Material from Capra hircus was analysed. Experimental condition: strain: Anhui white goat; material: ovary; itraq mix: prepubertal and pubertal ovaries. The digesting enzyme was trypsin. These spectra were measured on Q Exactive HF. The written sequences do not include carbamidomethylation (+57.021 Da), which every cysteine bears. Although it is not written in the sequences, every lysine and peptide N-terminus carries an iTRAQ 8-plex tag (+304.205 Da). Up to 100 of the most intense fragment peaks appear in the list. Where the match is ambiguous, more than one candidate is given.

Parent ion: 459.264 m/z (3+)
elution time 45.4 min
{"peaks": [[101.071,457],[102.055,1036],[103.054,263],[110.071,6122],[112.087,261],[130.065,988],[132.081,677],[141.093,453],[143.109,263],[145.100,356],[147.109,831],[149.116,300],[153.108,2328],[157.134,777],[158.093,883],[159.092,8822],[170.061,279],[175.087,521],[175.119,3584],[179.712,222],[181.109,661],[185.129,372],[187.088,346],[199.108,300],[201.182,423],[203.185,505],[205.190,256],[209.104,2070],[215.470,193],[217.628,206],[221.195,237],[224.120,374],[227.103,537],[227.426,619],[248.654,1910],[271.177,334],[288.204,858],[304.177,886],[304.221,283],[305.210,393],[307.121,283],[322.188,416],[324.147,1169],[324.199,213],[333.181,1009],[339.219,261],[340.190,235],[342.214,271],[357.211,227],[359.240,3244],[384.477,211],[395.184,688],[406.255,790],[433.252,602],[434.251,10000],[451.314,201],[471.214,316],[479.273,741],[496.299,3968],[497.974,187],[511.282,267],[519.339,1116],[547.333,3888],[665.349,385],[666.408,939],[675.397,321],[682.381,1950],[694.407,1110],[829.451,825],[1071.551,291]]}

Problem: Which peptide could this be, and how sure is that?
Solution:
1. ELFWHALR: almost certain

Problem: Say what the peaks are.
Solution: 175.119 y1+ | 288.204 y2+ | 359.240 y3+ | 496.299 y4+ | 248.654 y4++ | 682.381 y5+ | 829.451 y6+ | 434.251 b1+ | 547.333 b2+ | 694.407 b3+ | 158.093 y1-NH3+ | 271.177 y2-NH3+ | 342.214 y3-NH3+ | 479.273 y4-NH3+ | 665.349 y5-NH3+ | 333.181 y5-NH3++ | 406.255 a1+ | 519.339 a2+ | 666.408 a3+ | 157.134 internal AL-CO | 181.109 internal HA-CO | 185.129 internal AL | 209.104 internal HA | 322.188 internal HAL | 324.147 internal WH | 395.184 internal WHA | 471.214 internal FWH | 102.055 Imm-E | 110.071 Imm-H | 112.087 Imm-R-NH3 | 159.092 Imm-W | 305.210 intact tag

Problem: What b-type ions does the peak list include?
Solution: b1, b2 and b3.